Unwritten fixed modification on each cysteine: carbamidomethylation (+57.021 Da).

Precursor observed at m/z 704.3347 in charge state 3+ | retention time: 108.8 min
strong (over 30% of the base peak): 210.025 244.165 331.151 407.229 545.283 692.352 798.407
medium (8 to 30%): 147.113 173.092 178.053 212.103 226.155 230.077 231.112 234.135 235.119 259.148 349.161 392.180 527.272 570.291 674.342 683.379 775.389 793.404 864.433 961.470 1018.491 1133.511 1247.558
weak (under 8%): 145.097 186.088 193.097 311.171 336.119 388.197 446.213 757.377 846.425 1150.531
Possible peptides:
* HPNPVFTANDGYDLYYPK	0.99
Chemical formula: C99H135N23O29; Error: +1.3 ppm; Cleavages seen: 16 of 17; Precursor neutral mass: 2109.982 Da
Fragment ions:
* 147.113 = y1
* 244.165 = y2
* 407.229 = y3
* 570.291 = y4
* 683.379 = y5
* 798.407 = y6
* 961.470 = y7
* 1018.491 = y8
* 1133.511 = y9
* 1247.558 = y10
* 235.119 = b2
* 349.161 = b3
* 446.213 = b4
* 545.283 = b5
* 692.352 = b6
* 793.404 = b7
* 864.433 = b8
* 1150.531 = b11
* 226.155 = y2-H2O
* 331.151 = b3-H2O
* 527.272 = b5-H2O
* 674.342 = b6-H2O
* 775.389 = b7-H2O
* 388.197 = b7-H2O++
* 846.425 = b8-H2O
* 145.097 = internal TA-CO
* 173.092 = internal TA
* 186.088 = internal AN
* 212.103 = internal PN
* 230.077 = internal ND
* 311.171 = internal NPV
* 336.119 = internal DGY
* 392.180 = internal YDL

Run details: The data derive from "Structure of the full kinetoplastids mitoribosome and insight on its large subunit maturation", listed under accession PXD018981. The study covers Leishmania tarentolae and Trypanosoma cruzi cruzi. Protein cleavage by trypsin. Which instrument and fragmentation? Q Exactive and HCD.